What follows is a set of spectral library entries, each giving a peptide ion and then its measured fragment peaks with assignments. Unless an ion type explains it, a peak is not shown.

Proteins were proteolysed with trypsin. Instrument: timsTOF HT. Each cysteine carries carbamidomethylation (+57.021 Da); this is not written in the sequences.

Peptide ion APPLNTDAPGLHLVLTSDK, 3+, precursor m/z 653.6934
266.155	2	b3
349.170	3	y3
450.216	2	y4
518.306	2	internal PGLHL
541.264	3	internal PLNTD
590.342	5	y11²⁺
612.295	5	internal PLNTDA
638.312	2	internal PPLNTD
662.373	7	y6
709.359	2	b7
775.450	6	y7
886.994	3	y17-H2O²⁺
912.516	3	y8
1047.534	2	b11
1179.682	7	y11
1184.608	3	b12
1250.717	12	y12
1365.736	5	y13
1466.780	3	y14
1580.833	17	y15
1693.914	16	y16
1790.971	100	y17
1870.010	7	y18-H2O
1888.025	94	y18
1959.055	43	precursor
Probability correct: 0.99

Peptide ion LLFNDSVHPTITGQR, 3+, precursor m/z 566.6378
324.165	2	internal SVH
360.198	3	y3
377.145	7	internal FND
446.743	2	y8-NH3²⁺
461.247	5	y4
464.179	5	internal FNDS
504.786	4	y9²⁺
548.302	5	y10²⁺
574.334	8	y5
675.375	9	y6
736.370	100	y13²⁺
755.406	3	y7-NH3
772.430	4	y7
909.494	50	y8
1008.556	2	y9
1077.578	3	y10-H2O
1210.621	31	y11
1307.640	8	y12-NH3
1324.667	70	y12
1453.721	20	y13-H2O
1566.795	6	y14-H2O
1584.820	55	y14
Probability correct: 0.99

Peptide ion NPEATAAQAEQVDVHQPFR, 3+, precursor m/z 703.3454
298.139	5	internal PEA
324.114	6	b3-NH3
395.159	5	b4-NH3
412.185	7	b4
496.202	5	b5-NH3
513.231	8	b5
547.307	7	y4
627.814	5	y10²⁺
638.283	4	b7-NH3
663.343	9	y11²⁺
665.328	18	y18³⁺
684.356	10	y5
697.343	12	precursor-H2O³⁺
727.354	7	y12²⁺
783.421	4	y6
854.408	5	b9
898.455	14	y7
948.967	6	y17²⁺
997.515	5	y8
1436.704	5	y12-NH3
1453.727	15	y12
1524.755	32	y13
1595.795	35	y14
1696.846	62	y15
1767.874	27	y16
1878.913	12	y17-H2O
1896.912	14	y17
1993.973	60	y18
2108.018	100	precursor
Probability correct: 0.99